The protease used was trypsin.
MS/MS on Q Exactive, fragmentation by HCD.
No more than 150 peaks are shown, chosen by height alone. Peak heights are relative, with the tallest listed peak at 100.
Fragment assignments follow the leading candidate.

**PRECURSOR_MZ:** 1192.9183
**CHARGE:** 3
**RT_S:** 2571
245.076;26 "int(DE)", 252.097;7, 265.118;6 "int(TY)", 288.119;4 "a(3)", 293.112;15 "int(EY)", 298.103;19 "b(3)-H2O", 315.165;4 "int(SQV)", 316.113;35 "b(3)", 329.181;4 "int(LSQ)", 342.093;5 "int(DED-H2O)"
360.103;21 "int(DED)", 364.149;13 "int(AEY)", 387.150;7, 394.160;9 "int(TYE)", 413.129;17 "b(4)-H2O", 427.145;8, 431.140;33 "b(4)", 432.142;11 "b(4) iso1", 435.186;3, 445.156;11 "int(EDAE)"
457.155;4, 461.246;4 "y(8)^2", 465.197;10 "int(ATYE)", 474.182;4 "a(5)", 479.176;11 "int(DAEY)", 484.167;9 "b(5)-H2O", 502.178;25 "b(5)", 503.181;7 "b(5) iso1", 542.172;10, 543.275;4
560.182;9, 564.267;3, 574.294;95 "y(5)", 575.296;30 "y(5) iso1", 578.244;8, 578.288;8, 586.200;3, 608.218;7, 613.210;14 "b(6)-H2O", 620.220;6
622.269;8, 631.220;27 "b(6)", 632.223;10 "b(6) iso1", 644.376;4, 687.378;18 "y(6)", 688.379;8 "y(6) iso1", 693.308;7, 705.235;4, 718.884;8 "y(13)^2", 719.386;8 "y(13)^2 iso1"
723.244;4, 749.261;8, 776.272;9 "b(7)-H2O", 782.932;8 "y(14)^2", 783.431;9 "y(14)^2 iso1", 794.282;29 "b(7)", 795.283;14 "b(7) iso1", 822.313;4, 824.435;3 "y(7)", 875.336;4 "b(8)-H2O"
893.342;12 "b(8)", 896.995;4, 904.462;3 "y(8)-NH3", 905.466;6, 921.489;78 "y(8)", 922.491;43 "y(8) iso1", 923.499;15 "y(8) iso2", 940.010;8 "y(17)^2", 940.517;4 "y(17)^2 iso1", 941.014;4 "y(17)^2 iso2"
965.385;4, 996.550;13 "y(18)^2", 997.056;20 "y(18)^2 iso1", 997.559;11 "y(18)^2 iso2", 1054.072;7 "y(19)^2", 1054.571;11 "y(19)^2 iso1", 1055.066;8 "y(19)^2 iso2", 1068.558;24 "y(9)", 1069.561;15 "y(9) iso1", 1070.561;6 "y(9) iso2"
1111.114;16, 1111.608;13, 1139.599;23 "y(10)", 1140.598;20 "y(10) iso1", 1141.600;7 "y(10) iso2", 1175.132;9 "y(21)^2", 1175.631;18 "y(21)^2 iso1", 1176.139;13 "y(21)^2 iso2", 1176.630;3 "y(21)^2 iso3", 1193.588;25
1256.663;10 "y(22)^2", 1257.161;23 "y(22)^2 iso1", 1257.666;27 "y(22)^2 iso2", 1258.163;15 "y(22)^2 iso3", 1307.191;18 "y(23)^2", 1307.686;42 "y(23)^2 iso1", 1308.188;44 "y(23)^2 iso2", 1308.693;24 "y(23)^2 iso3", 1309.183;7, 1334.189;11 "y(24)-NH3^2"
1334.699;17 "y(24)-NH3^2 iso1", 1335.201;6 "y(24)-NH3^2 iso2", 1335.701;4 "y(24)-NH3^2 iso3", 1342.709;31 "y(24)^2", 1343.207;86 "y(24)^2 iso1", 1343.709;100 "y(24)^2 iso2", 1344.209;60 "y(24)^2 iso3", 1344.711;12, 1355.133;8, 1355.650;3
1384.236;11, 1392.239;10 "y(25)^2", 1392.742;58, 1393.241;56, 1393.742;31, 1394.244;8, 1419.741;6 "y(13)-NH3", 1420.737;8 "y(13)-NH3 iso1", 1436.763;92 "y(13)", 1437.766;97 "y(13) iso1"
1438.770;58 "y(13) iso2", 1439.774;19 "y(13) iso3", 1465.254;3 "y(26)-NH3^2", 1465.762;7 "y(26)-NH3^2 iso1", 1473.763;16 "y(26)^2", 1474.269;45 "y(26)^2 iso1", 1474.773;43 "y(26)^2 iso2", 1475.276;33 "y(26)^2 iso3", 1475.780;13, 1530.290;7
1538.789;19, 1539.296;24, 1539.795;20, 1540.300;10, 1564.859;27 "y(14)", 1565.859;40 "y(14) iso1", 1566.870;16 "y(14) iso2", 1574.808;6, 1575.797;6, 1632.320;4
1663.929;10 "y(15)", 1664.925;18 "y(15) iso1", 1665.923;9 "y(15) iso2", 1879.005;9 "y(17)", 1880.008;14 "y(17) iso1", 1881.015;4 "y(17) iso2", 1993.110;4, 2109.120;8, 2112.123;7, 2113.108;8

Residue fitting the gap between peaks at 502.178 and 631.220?
The distance between the peaks is 129.042, which fits the residue mass of glutamate (E), 129.043.

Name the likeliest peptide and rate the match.
1. ADEDAEYVATYEIDLSQVKPTVAFPHLPSNTR	firm

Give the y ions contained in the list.
y5, y6, y7, y8, y9, y10, y13, y14, y15, y17, y18, y19, y21, y22, y23, y24, y25 and y26.

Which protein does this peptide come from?
3-isopropylmalate dehydratase large subunit (leuC, A3DHI4, Acetivibrio thermocellus), residues 251 to 282.

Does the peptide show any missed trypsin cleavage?
Missed sites: 0.